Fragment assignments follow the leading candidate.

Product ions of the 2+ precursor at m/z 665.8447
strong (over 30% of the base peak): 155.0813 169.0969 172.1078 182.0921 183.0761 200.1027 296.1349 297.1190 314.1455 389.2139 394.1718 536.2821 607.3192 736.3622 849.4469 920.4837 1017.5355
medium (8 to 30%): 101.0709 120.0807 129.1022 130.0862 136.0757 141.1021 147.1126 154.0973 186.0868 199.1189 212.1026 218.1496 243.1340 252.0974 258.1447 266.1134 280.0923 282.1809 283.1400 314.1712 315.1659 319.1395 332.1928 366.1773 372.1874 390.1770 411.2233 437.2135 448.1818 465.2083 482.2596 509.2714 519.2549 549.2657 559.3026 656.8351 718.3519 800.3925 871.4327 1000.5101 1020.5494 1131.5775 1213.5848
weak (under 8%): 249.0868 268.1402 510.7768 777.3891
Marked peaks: a1+ 101.0709; immonium F 120.0807; y1-H2O+ 129.1022; y1-NH3+ 130.0862; int. PA-CO 141.1021; y1+ 147.1126; int. PA 169.0969; a2+ 172.1078; b2-H2O+ 182.0921; b2-NH3+ 183.0761; int. AN 186.0868; b2+ 200.1027; int. NP 212.1026; y2+ 218.1496; int. LE 243.1340; int. PAL 282.1809; int. ANP 283.1400; b3-H2O+ 296.1349; b3-NH3+ 297.1190; b3+ 314.1455; int. ALE 314.1712; y3-NH3+ 315.1659; int. FGN 319.1395; y3+ 332.1928; y4-NH3+ 372.1874; y4+ 389.2139; int. AFGN 390.1770; b4-NH3+ 394.1718; int. PALE 411.2233; b5-NH3+ 465.2083; int. PALEA 482.2596; y10++ 509.2714; y5-NH3+ 519.2549; y5+ 536.2821; y6+ 607.3192; parent-H2O++ 656.8351; y7-H2O+ 718.3519; y7+ 736.3622; b8-H2O+ 777.3891; y8+ 849.4469; y9+ 920.4837; y10-NH3+ 1000.5101; y10+ 1017.5355; y11+ 1131.5775
Top hit: QANPALEAFGNAK - 99%
Calculated monoisotopic mass: 1329.6677 Da; Bond coverage: 11 of 12

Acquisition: Sample origin: Homo sapiens. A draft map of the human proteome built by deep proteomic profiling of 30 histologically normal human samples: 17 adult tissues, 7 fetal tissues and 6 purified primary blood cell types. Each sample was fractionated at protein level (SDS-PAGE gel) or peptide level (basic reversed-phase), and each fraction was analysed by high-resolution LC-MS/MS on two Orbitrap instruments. Sample conditions: clinical group: histologically normal; time: adult; material: heart; extract: basic reversed-phase peptide fractionation; method: basic reversed-phase fractionation, LTQ Orbitrap Velos; fraction: 04. Frag. method: HCD.